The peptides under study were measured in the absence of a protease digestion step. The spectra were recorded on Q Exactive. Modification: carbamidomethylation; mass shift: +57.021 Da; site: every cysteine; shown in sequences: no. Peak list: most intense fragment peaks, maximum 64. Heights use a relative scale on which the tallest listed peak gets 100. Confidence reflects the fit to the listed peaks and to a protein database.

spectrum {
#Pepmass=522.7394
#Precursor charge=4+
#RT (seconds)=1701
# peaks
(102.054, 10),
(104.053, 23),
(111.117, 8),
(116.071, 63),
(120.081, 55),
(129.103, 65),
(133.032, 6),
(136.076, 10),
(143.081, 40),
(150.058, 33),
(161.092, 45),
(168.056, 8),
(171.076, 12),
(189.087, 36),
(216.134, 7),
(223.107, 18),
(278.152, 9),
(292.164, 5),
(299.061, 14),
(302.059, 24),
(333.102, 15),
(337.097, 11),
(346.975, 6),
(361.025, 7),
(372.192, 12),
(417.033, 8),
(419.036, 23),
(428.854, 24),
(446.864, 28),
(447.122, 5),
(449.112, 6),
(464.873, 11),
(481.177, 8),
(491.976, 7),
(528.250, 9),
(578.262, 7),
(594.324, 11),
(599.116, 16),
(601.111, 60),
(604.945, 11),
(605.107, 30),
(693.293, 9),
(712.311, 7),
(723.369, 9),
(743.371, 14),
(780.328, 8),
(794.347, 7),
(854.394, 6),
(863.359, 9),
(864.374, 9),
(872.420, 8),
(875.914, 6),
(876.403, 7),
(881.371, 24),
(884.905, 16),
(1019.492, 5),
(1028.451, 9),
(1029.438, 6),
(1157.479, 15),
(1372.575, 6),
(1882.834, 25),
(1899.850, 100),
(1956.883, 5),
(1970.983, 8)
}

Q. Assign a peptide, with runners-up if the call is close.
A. STSYNRGDSTFESKSYKM, confident

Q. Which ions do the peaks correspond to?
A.
ion	m/z
y16	1899.850
immonium F	120.081
a2	161.092
b2	189.087
y1	150.058
y16-NH3	1882.834
b8	881.371
immonium M	104.053
y6	743.371
b2-H2O	171.076
y6++	372.192
y15+++	604.945
immonium E	102.054
immonium Y	136.076
y2	278.152
b8-H2O	863.359
y4	528.250
y7	872.420
y7-H2O	854.394
y8	1019.492

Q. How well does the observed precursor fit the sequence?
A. By calculation the m/z is 522.7389, which means an error of +0.9 ppm.